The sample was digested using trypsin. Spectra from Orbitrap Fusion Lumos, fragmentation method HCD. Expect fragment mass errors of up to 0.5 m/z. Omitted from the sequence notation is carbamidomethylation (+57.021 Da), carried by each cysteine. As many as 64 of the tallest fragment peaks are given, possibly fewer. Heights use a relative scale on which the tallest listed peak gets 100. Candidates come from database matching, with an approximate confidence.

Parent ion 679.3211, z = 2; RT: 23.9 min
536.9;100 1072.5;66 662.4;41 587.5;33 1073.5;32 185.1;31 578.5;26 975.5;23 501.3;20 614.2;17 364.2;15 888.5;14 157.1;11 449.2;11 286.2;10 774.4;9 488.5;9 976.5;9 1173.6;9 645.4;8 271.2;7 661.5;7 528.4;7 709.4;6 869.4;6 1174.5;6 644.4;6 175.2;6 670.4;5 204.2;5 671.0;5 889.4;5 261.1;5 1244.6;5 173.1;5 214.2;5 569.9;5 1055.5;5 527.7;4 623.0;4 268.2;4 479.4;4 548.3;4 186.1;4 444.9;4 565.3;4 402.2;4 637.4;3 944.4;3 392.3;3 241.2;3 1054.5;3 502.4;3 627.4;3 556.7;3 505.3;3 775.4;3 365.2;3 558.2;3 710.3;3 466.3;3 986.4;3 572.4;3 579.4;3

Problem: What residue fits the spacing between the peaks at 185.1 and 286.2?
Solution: The residue mass of threonine (T) is 101.0, which matches the gap of 101.1.

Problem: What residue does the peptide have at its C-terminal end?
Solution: Lysine [K].

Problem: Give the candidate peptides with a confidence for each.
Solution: IATPSNCIHCGK
P(correct): 99%
Competing matches: n/a

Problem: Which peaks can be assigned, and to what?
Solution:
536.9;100 [y_9^2] 1072.5;66 [y_9] 662.4;41 [?] 587.5;33 [y_10^2] 1073.5;32 [y_9+i] 185.1;31 [b_2] 578.5;26 [y_10-H2O^2] 975.5;23 [y_8] 501.3;20 [y_4] 614.2;17 [y_5 or y_11-H2O^2] 364.2;15 [y_3] 888.5;14 [y_7] 157.1;11 [a_2] 449.2;11 [?] 286.2;10 [b_3] 774.4;9 [y_6] 488.5;9 [y_8^2] 976.5;9 [?] 1173.6;9 [y_10] 645.4;8 [?] 271.2;7 [?] 661.5;7 [?] 528.4;7 [?] 709.4;6 [?] 869.4;6 [?] 1174.5;6 [y_10+i] 644.4;6 [?] 175.2;6 [?] 670.4;5 [precursor-H2O^2] 204.2;5 [y_2] 671.0;5 [?] 889.4;5 [y_7+i] 261.1;5 [?] 1244.6;5 [y_11] 173.1;5 [?] 214.2;5 [?] 569.9;5 [?] 1055.5;5 [y_9-NH3] 527.7;4 [?] 623.0;4 [y_11^2] 268.2;4 [b_3-H2O] 479.4;4 [?] 548.3;4 [?] 186.1;4 [?] 444.9;4 [y_7^2] 565.3;4 [?] 402.2;4 [?] 637.4;3 [?] 944.4;3 [?] 392.3;3 [?] 241.2;3 [?] 1054.5;3 [y_9-H2O] 502.4;3 [y_4+i] 627.4;3 [?] 556.7;3 [?] 505.3;3 [?] 775.4;3 [y_6+i] 365.2;3 [y_3+i] 558.2;3 [?] 710.3;3 [?] 466.3;3 [?] 986.4;3 [?] 572.4;3 [?] 579.4;3 [?]

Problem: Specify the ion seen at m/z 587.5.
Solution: Ion: y_10^2. m/z: 587.5. Corresponds to the last 10 residues (TPSNCIHCGK), charge 2+.

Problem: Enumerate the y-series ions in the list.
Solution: y2, y3, y4, y6, y7, y8, y9, y10 and y11.

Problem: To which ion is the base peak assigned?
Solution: m/z 536.9 = y_9^2; the last 9 residues (PSNCIHCGK), charge 2+.

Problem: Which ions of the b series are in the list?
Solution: b2 and b3.